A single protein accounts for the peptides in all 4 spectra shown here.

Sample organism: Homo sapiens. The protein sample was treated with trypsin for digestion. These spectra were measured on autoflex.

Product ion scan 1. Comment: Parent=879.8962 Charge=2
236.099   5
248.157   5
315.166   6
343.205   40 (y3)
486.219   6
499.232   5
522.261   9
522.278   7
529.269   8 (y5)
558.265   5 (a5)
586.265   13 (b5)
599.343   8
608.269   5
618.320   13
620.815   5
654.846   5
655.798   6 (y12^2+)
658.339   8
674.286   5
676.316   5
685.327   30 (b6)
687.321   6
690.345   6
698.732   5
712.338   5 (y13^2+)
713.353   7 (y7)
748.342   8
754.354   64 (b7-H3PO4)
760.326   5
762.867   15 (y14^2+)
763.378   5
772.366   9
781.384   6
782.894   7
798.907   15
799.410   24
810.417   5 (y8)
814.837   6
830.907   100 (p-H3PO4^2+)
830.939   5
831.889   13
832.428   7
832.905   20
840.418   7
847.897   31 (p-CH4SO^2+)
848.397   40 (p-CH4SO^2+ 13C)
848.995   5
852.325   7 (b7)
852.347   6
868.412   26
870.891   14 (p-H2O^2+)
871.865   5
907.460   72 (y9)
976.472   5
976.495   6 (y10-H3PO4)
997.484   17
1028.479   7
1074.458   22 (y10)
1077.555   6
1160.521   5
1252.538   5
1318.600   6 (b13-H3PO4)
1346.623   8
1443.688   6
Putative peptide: M(ox)STLHVS(ph)PPPSADPAR - 99%

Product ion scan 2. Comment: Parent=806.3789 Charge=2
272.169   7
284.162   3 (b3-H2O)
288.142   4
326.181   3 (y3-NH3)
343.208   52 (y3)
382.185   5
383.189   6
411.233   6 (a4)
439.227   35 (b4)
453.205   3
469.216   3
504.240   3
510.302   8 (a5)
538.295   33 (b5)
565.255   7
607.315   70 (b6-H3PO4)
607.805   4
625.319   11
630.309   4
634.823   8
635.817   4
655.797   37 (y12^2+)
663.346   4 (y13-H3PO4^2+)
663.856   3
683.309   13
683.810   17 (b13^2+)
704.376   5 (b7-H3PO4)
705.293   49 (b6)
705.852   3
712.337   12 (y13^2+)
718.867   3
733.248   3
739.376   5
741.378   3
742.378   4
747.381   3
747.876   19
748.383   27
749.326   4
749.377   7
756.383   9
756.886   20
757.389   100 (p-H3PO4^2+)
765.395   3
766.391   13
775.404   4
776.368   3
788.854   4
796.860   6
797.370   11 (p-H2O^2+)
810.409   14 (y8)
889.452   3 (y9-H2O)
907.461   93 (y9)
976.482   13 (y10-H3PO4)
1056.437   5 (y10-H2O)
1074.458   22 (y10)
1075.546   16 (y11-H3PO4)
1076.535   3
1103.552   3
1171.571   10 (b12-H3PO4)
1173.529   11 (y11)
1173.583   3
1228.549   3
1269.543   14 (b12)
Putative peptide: STLHVS(ph)PPPSADPAR - 99%

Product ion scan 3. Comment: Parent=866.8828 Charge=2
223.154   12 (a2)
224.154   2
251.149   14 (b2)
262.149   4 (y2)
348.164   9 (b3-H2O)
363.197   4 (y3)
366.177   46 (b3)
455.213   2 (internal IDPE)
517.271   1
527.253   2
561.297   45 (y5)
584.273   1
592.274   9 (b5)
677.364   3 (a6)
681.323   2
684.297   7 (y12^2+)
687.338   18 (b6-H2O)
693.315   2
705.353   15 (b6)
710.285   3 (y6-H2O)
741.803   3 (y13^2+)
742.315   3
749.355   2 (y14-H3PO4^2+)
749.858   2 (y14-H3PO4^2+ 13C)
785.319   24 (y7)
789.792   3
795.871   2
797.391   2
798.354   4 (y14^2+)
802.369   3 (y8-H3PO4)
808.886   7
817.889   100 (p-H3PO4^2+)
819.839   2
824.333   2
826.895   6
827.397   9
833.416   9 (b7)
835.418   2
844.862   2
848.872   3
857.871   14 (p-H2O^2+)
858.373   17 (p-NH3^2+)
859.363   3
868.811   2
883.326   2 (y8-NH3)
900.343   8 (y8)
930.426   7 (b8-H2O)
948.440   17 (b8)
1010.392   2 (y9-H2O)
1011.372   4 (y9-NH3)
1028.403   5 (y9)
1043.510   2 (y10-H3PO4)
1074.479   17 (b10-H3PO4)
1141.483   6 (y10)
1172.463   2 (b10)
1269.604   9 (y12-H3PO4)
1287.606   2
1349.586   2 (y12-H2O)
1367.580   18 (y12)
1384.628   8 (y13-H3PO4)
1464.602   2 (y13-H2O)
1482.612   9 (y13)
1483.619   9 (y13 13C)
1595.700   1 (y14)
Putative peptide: HIDPEIQDGS(ph)PTTSR - 99%

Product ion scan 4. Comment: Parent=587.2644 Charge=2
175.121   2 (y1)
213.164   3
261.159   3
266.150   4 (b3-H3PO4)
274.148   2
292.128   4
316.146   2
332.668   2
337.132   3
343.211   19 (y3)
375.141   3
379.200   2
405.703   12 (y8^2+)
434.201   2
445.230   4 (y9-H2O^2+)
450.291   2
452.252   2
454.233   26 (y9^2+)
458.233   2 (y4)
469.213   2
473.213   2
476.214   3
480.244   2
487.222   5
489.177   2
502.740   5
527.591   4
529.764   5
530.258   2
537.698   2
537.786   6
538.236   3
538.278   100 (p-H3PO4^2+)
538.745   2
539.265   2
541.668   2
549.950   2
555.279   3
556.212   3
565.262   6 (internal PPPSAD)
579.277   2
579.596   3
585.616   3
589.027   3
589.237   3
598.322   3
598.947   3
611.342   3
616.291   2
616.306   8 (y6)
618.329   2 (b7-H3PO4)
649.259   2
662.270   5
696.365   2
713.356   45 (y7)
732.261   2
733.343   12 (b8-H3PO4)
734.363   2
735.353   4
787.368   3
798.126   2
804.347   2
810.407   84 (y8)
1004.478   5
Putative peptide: VS(ph)PPPSADPAR - 99%

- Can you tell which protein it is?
  PDZ and LIM domain protein 4 (PDLIM4, P50479).

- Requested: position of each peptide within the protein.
  HIDPEIQDGSPTTSR (103-117), MSTLHVSPPPSADPAR (159-174), STLHVSPPPSADPAR (160-174), VSPPPSADPAR (164-174).

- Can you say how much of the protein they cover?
  Covered residues: 31/330 (9%).